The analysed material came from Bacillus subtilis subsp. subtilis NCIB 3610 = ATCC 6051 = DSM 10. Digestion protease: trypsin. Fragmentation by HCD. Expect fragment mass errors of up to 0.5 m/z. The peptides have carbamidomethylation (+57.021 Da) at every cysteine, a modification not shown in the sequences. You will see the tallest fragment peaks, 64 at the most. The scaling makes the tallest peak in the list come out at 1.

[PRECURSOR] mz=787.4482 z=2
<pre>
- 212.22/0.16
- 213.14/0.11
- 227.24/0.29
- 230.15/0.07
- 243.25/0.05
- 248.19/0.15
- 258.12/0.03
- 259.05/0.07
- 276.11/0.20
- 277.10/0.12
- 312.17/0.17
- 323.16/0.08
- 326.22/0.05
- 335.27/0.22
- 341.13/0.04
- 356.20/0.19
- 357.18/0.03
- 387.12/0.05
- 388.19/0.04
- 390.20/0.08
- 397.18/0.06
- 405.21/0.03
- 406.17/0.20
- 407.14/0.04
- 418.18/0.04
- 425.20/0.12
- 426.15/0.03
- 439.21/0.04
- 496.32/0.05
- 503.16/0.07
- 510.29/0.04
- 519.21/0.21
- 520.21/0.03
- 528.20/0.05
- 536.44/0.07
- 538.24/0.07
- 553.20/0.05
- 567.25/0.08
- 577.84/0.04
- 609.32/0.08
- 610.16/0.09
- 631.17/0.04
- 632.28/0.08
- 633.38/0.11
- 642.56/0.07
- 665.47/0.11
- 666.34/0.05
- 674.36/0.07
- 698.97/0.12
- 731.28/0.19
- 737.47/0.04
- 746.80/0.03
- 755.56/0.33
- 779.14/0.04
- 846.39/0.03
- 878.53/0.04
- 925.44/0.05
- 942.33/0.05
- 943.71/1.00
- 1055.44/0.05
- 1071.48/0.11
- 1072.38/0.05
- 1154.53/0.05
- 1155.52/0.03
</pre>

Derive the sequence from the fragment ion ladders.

Neutral precursor mass: 1572.882 Da, from m/z 787.4482 at charge 2+.

y ladder, read from the C-terminal end, beginning with water plus a proton (19.018):
y2 248.19: +229.17 = perhaps D + N, or K/Q + T (order unknown)
y3 335.27: +87.08 = S
y4 406.17: +70.90 = A
y5 519.21: +113.04 = L/I
y6 632.28: +113.07 = L/I
y7 731.28: +99.00 = V
y8 846.39: +115.11 = D
y9 943.71: +97.32 = P
y10 1071.48: +127.77 = K/Q
The gap from the last y ion to the whole peptide (MH+) is 502.41, which corresponds to a stretch that the mass alone does not identify

Reading from the N-terminal end, the b series starts at a proton (1.007):
b2 227.24: +226.23 = perhaps E + P, or L/I + L/I (order unknown)
b3 356.20: +128.96 = E
b4 503.16: +146.96 = maybe F, or M(+15.99)
b5 631.17: +128.01 = K/Q
b(n) 942.33: +311.16 = a stretch that the mass alone does not identify
b(n) 1055.44: +113.11 = L/I

That gives <gap 226.23>E<gap 146.96>(K/Q)PDVLLAS<gap 229.17>; these steps do not settle the rest. Read L as L or I.

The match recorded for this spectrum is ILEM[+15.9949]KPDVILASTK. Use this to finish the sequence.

Gap 226.23 -> IL (226.168)
Gap 146.96 -> M[+15.9949] (147.035)
Gap 229.17 -> TK (229.143)
The peptide's calculated mass is 1572.880 Da.

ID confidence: near certain, 99%
Assignments:
b2 227.24
y2-H2O 230.15
y2 248.19
y3 335.27
b3 356.20
b3+i 357.18
y4 406.17
y4+i 407.14
b4 503.16
y5 519.21
y5+i 520.21
y10^2 536.44
y11^2 610.16
b5 631.17
y6 632.28
y12-H2O^2 665.47
y12^2 674.36
y7 731.28
y8 846.39
b8 942.33
y9 943.71
b9 1055.44
y10 1071.48
y10+i 1072.38